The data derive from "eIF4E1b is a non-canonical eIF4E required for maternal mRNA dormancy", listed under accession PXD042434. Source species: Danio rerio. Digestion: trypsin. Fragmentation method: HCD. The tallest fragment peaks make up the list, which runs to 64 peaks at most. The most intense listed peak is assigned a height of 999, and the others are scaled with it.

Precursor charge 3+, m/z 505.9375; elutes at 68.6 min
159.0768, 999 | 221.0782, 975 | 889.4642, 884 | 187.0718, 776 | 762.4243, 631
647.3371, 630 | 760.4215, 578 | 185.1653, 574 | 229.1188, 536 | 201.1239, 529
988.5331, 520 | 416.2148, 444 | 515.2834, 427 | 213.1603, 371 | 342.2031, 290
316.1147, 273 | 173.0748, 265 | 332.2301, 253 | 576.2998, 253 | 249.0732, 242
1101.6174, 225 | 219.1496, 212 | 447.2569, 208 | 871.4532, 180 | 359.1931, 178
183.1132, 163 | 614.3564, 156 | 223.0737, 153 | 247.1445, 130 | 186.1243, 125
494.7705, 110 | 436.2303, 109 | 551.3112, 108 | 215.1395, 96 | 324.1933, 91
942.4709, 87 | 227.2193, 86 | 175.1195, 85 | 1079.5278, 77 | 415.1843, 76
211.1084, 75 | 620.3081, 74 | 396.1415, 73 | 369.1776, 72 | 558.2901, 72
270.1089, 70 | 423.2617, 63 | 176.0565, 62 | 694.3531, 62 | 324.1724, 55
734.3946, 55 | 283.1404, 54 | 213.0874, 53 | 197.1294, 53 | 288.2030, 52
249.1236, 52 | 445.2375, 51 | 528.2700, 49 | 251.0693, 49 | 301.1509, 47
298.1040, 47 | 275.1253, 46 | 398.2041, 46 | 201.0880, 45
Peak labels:
ion	m/z
a2+	159.0768
VL-CO internal	185.1653
GK internal	186.1243
b2+	187.0718
AE internal	201.0880
EV-CO internal	201.1239
EV-H2O internal	211.1084
VL internal	213.1603
EV internal	229.1188
b3-H2O+	298.1040
N[Deamidated]GK internal	301.1509
b3+	316.1147
y6++	324.1724
EVL-H2O internal	324.1933
y3+	332.2301
EVL internal	342.2031
b4+	415.1843
y8-H2O++	436.2303
y8++	445.2375
y4+	447.2569
y9++	494.7705
b5+	528.2700
y10++	551.3112
y5-H2O+	558.2901
y5+	576.2998
y6+	647.3371
y7+	760.4215
y8-H2O+	871.4532
y8+	889.4642
y9+	988.5331
y10+	1101.6174
Suggested sequence: GEEVLVELAEN[Deamidated]GKK - 99%
Elemental formula: C65H110N16O25
Calculated mass: 1514.7828 Da
Matched intensity: 63%
Cleavages seen: 10 of 13
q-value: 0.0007
Protein's organism: Danio rerio
Residues whose order the peaks leave open: G1-E2, G12-K14